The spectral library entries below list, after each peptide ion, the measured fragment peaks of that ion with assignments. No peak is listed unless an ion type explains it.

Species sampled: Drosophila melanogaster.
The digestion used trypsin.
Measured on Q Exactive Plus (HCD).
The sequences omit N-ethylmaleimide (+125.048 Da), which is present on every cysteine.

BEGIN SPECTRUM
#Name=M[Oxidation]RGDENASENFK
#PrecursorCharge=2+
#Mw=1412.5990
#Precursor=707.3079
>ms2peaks
	102.056 = 1.5 [imm(E)]
	120.081 = 7.2 [imm(F)]
	129.103 = 9.0 [y1-H2O+]
	130.087 = 5.1 [y1-NH3+]
	147.113 = 11.5 [y1+]
	240.146 = 1.3 [b2-CH4SO+]
	294.181 = 9.0 [y2+]
	304.144 = 1.1 [b2+]
	391.198 = 1.9 [y3-NH3+]
	408.224 = 7.5 [y3+]
	476.192 = 3.1 [b4+]
	494.694 = 3.0 [b9-H2O++]
	503.701 = 1.2 [b9++]
	519.258 = 1.1 [y4-H2O+]
	537.268 = 2.1 [y4+]
	541.239 = 2.5 [b5-CH4SO+]
	552.208 = 1.2 [b10-NH3++]
	560.721 = 2.3 [b10++]
	605.234 = 2.3 [b5+]
	624.299 = 1.7 [y5+]
	634.252 = 2.5 [b11++]
	675.308 = 100.0 [p-CH4SO++]
	695.336 = 1.0 [y6+]
	698.302 = 4.8 [p-H2O++]
	698.792 = 10.0 [p-NH3++]
	719.276 = 1.1 [b6+]
	790.319 = 3.7 [b7+]
	809.377 = 1.8 [y7+]
	813.349 = 1.4 [b8-CH4SO+]
	877.348 = 2.4 [b8+]
	938.421 = 3.3 [y8+]
	942.393 = 3.4 [b9-CH4SO+]
	1006.389 = 6.9 [b9+]
	1056.432 = 2.4 [b10-CH4SO+]
	1110.464 = 1.5 [y10+]
	1120.432 = 7.5 [b10+]
	1203.500 = 2.2 [b11-CH4SO+]
	1239.500 = 1.3 [a11+]
	1267.503 = 5.3 [b11+]
END SPECTRUM
Chance of being right: 99%

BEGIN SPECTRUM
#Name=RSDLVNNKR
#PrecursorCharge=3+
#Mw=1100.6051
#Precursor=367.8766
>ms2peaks
	84.081 = 5.5 [imm(K-NH3)]
	86.097 = 31.9 [imm(L/I)]
	87.056 = 12.2 [imm(N)]
	88.040 = 1.9 [imm(D)]
	112.087 = 2.9 [imm(R-NH3)]
	175.119 = 14.8 [y1+]
	185.165 = 3.5 [int. LV-CO]
	200.619 = 1.9 [y3-NH3++]
	209.133 = 3.1 [y3++]
	213.160 = 1.8 [int. LV]
	257.641 = 7.1 [y4-NH3++]
	266.154 = 9.9 [y4++]
	303.214 = 7.0 [y2+]
	307.175 = 2.2 [y5-NH3++]
	315.688 = 8.5 [y5++]
	342.140 = 1.7 [b3-NH3+]
	359.168 = 64.3 [b3+]
	361.872 = 3.3 [p-H2O+++]
	362.200 = 18.1 [p-NH3+++]
	372.230 = 10.1 [y6++]
	400.230 = 5.4 [y3-NH3+]
	417.257 = 18.4 [y3+]
	444.257 = 2.0 [a4+]
	472.252 = 100.0 [b4+]
	514.274 = 27.1 [y4-NH3+]
	531.300 = 69.1 [y4+]
	543.326 = 3.1 [a5+]
	571.320 = 13.4 [b5+]
	613.342 = 1.9 [y5-NH3+]
	630.367 = 5.6 [y5+]
	685.361 = 4.1 [b6+]
END SPECTRUM
Chance of being right: 99%

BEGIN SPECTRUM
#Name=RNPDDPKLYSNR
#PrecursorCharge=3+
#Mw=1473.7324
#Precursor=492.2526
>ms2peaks
	136.076 = 1.1 [imm(Y)]
	157.109 = 1.7 [y1-H2O+]
	175.119 = 2.9 [y1+]
	226.155 = 17.2 [int. PK]
	254.125 = 1.9 [b2-NH3+]
	271.152 = 1.9 [b2+]
	339.239 = 5.8 [int. PKL]
	376.194 = 5.5 [y3+]
	382.209 = 1.9 [y6-NH3++]
	390.722 = 9.1 [y6++]
	403.202 = 1.1 [b7-H2O++]
	430.242 = 1.4 [y7-H2O++]
	430.735 = 2.4 [y7-NH3++]
	439.249 = 75.7 [y7++]
	459.744 = 1.7 [b8-H2O++]
	468.749 = 1.2 [b8++]
	483.231 = 6.2 [b4+]
	539.258 = 22.2 [y4+]
	580.247 = 1.2 [b5-H2O+]
	581.232 = 4.1 [b5-NH3+]
	598.259 = 100.0 [b5+]
	652.342 = 45.1 [y5+]
	695.311 = 2.4 [b6+]
	780.436 = 7.6 [y6+]
	823.407 = 1.1 [b7+]
END SPECTRUM
Chance of being right: 99%

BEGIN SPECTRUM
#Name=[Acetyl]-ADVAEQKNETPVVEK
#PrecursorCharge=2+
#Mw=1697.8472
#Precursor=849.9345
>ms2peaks
	129.103 = 31.5 [y1-H2O+]
	130.086 = 19.5 [y1-NH3+]
	147.113 = 45.8 [y1+]
	169.134 = 12.2 [int. PV-CO]
	197.128 = 11.8 [int. PV]
	201.087 = 7.1 [a2+]
	201.124 = 4.5 [int. VE-CO]
	229.082 = 10.5 [b2+]
	229.119 = 5.3 [int. VE]
	257.162 = 5.0 [int. QK]
	258.108 = 6.0 [int. EQ]
	258.145 = 34.0 [y2-H2O+]
	276.156 = 55.5 [y2+]
	296.197 = 10.2 [int. PVV]
	300.156 = 40.8 [a3+]
	328.150 = 100.0 [b3+]
	375.224 = 59.6 [y3+]
	399.188 = 74.7 [b4+]
	425.240 = 9.6 [int. PVVE]
	528.230 = 24.7 [b5+]
	555.758 = 8.6 [b10-H2O++]
	564.763 = 8.9 [b10++]
	571.346 = 79.1 [y5+]
	577.811 = 10.3 [y10-NH3++]
	586.320 = 11.0 [y10++]
	604.284 = 6.7 [b11-H2O++]
	604.786 = 9.3 [b11-H2O++ isotope]
	641.838 = 8.8 [y11-H2O++]
	650.842 = 11.9 [y11++]
	656.292 = 4.6 [b6+]
	662.824 = 5.8 [b12++]
	672.394 = 19.7 [y6+]
	686.360 = 29.9 [y12++]
	735.894 = 44.9 [y13++]
	793.407 = 9.8 [y14++]
	801.440 = 14.0 [y7+]
	840.927 = 29.5 [p-H2O++]
	841.427 = 49.0 [p-H2O++ isotope]
	897.472 = 6.6 [y8-H2O+]
	898.432 = 4.9 [b8+]
	915.479 = 48.7 [y8+]
	1026.545 = 5.3 [y9-NH3+]
	1027.463 = 12.1 [b9+]
	1043.575 = 40.2 [y9+]
	1110.508 = 14.5 [b10-H2O+]
	1128.517 = 41.1 [b10+]
	1154.606 = 9.5 [y10-NH3+]
	1171.634 = 23.7 [y10+]
	1307.621 = 4.7 [b12-NH3+]
	1324.640 = 19.8 [b12+]
	1371.716 = 25.5 [y12+]
	1406.688 = 4.4 [b13-NH3+]
	1423.706 = 12.0 [b13+]
	1552.754 = 9.4 [b14+]
END SPECTRUM
Chance of being right: 99%

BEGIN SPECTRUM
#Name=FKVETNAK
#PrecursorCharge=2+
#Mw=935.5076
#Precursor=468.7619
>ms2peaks
	72.082 = 12.2 [imm(V)]
	74.061 = 4.1 [imm(T)]
	84.045 = 10.1 [imm(E-H2O)]
	84.082 = 17.6 [imm(K-NH3)]
	87.056 = 5.8 [imm(N)]
	102.056 = 13.7 [imm(E)]
	120.081 = 14.8 [imm(F)]
	129.103 = 100.0 [y1-H2O+]
	130.087 = 3.9 [y1-NH3+]
	147.113 = 7.7 [y1+]
	200.140 = 29.2 [y2-H2O+]
	201.124 = 2.3 [y2-NH3+]
	218.151 = 2.4 [y2+]
	259.145 = 2.1 [b2-NH3+]
	276.171 = 17.2 [b2+]
	287.135 = 1.6 [int. TNA]
	332.193 = 2.1 [y3+]
	375.240 = 4.0 [b3+]
	386.714 = 3.2 [y7-NH3++]
	395.227 = 15.9 [y7++]
	433.241 = 5.5 [y4+]
	544.273 = 1.5 [y5-H2O+]
	562.284 = 11.7 [y5+]
	661.352 = 47.0 [y6+]
	789.446 = 2.5 [y7+]
END SPECTRUM
Chance of being right: 99%